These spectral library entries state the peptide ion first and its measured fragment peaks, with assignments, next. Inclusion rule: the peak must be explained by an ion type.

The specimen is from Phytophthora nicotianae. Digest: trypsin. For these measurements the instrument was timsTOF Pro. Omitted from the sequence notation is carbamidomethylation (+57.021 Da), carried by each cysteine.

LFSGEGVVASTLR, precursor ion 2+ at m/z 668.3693
	476.29 12% y4
	534.26 7% b5
	538.29 9% y11(2+)
	547.32 25% y5
	646.39 65% y6
	659.86 44% precursor-NH3(2+)
	745.46 18% y7
	802.48 69% y8
	988.55 31% y10
	1075.58 100% y11
Reliability: near certain

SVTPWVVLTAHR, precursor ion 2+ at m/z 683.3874
	597.35 28% y5
	696.42 45% y6
	769.43 7% b7
	795.48 31% y7
	981.57 23% y8
	1078.62 100% y9
	1179.66 47% y10
Reliability: near certain

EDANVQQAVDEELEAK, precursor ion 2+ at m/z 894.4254
	347.20 3% y3
	412.15 3% b4-H2O
	430.16 5% b4
	460.28 3% y4
	501.23 7% a5
	511.22 7% b5-H2O
	529.23 12% b5
	589.32 2% y5
	629.29 2% a6
	639.28 2% b6-H2O
	640.26 5% b6-NH3
	657.29 7% b6
	671.34 2% y12-NH3(2+)
	718.37 4% y6
	736.86 4% y13(2+)
	767.33 4% b7-H2O
	785.35 5% b7
	833.39 17% y7
	838.36 2% b8-H2O
	856.38 6% b8
	932.46 15% y8
	937.43 3% b9-H2O
	955.46 3% b9
	1003.50 19% y9
	1114.52 2% y10-NH3
	1131.55 13% y10
	1241.62 3% y11-H2O
	1242.60 4% y11-NH3
	1259.62 22% y11
	1358.69 4% y12
	1543.76 4% y14
	1787.83 100% precursor
Reliability: near certain

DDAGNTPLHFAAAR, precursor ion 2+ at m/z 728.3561
	535.30 2% y5
	574.22 2% b6
	604.82 1% y12-NH3(2+)
	672.36 3% y6
	719.35 3% precursor-H2O(2+)
	882.50 12% y8
	983.54 1% y9
	1154.61 2% y11
	1225.66 4% y12
	1340.68 2% y13
	1455.70 100% precursor
Reliability: near certain

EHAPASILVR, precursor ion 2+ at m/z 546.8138
	239.11 1% a2
	249.10 3% b2-H2O
	320.14 4% b3-H2O
	338.15 10% b3
	500.35 3% y4
	587.39 3% y5
	658.42 7% y6
	737.47 2% y7-H2O
	755.48 100% y7
	826.52 61% y8
	963.56 9% y9
	1092.62 47% precursor
Reliability: near certain